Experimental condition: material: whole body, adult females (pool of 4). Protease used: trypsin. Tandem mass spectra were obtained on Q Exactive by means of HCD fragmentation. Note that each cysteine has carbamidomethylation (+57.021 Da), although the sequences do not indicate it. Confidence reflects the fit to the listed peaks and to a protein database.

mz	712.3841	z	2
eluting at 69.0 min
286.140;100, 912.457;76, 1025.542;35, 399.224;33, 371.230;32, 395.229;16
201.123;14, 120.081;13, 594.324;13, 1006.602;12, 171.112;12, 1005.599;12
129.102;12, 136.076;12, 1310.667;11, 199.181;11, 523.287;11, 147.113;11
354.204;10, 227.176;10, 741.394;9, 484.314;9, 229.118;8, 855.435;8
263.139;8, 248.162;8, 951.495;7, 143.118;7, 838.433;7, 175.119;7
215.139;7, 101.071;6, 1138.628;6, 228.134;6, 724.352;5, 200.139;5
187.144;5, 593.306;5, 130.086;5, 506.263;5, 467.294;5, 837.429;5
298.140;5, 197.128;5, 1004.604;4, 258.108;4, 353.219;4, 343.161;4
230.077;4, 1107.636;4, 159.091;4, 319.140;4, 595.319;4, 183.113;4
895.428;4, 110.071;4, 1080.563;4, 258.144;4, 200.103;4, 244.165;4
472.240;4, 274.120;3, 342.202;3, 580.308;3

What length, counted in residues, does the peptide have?
It contains 13 residues.

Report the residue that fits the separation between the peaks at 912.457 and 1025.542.
The observed gap, 113.085, agrees with the residue mass of leucine or isoleucine (L/I), 113.084.

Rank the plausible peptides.
- IGDLLGNFAQFTK	secure, 99%

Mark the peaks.
ion	m/z
imm. Q	101.071
imm. F	120.081
y1-18	129.102
y1-17	130.086
a2	143.118
y1	147.113
b2	171.112
LL-28 internal	199.181
AQ internal	200.103
DL-28 internal	201.123
LL internal	227.176
DL internal	229.118
y2	248.162
a3	258.144
b3	286.140
GNF internal	319.140
DLL internal	342.202
a4	371.230
y3	395.229
b4	399.224
y4-17	506.263
y4	523.287
y5	594.324
y6	741.394
y7-18	837.429
y7	855.435
y8-17	895.428
y8	912.457
y9	1025.542
y10	1138.628
y12	1310.667

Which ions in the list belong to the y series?
y1, y2, y3, y4, y5, y6, y7, y8, y9, y10 and y12.

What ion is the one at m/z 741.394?
m/z: 741.394 | Ion: y6 | Description: the last 6 residues (FAQFTK), charge 1+

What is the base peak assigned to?
The peak at m/z 286.140 is the ion b3, which here means the first 3 residues (IGD), charge 1+.